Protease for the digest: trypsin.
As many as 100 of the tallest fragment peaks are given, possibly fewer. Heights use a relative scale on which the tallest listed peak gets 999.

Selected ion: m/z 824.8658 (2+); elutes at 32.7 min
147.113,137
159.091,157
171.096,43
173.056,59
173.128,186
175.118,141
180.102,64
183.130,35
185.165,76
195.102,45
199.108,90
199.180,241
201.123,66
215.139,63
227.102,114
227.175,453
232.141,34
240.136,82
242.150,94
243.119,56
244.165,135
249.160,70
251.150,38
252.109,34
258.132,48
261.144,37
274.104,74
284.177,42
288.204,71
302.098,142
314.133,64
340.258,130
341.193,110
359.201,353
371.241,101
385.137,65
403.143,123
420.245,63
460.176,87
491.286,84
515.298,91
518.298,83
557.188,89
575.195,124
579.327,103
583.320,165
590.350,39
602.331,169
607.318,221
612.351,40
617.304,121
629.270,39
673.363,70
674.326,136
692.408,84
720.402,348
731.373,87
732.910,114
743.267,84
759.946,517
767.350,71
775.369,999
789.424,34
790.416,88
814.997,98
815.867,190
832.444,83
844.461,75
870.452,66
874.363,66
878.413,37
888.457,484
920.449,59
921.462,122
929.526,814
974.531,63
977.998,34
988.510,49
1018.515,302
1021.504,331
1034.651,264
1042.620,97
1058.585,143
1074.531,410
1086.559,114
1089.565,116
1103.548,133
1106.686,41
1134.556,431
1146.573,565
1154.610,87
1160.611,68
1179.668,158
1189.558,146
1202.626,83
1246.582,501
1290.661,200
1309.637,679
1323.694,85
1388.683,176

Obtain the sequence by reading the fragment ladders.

Precursor m/z 824.8658, charge 2+, neutral mass 1647.717 Da.

Beginning at water plus a proton (19.018), read the y ions from the C-terminus:
y1 147.113: +128.095 = K
y2 284.177: +137.064 = H
y3 341.193: +57.016 = G
y5 617.304: +276.111 = maybe E + F; order not shown
y7 775.369: +158.065 = maybe A + S, or G + T; order not shown
y8 888.457: +113.088 = L/I
y9 1074.531: +186.074 = W
y10 1189.558: +115.027 = D
y11 1246.582: +57.024 = G
What remains between the final y ion and the whole peptide (MH+)? 402.14 = a gap, left open

b series | from N-terminus | start H+ (1.007):
b2 173.056: +172.049 = maybe D + G; order not shown
b3 302.098: +129.042 = E
b4 403.143: +101.045 = T
b5 460.176: +57.033 = G
b6 575.195: +115.019 = D
b8 874.363: +299.168 = maybe L/I + W; order not shown

Partial sequence: <gap 172.049>ETGDWL<gap 158.065><gap 276.111>GHK. Mass does not tell L from I, so L stands for either.

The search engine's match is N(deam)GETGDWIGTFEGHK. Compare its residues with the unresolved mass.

172.049 Da is N(deam)G, whose residues add up to 172.048.
158.065 Da is GT, whose residues add up to 158.069.
276.111 Da is FE, whose residues add up to 276.111.
Total: 1647.717 Da calculated, 1647.717 Da from the precursor.

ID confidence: 0.99
Fragment assignments:
- y_1, 147.113
- Imm-W, 159.091
- b_2, 173.056
- a_3, 274.104
- y_2, 284.177
- b_3, 302.098
- y_3, 341.193
- b_4-H2O, 385.137
- b_4, 403.143
- b_5, 460.176
- b_6-H2O, 557.188
- b_6, 575.195
- y_5, 617.304
- y_12^2, 674.326
- b_7-H2O, 743.267
- y_14^2, 767.350
- y_7, 775.369
- precursor-H2O^2, 815.867
- y_8-H2O, 870.452
- b_8, 874.363
- y_8, 888.457
- y_9, 1074.531
- y_10, 1189.558
- y_11, 1246.582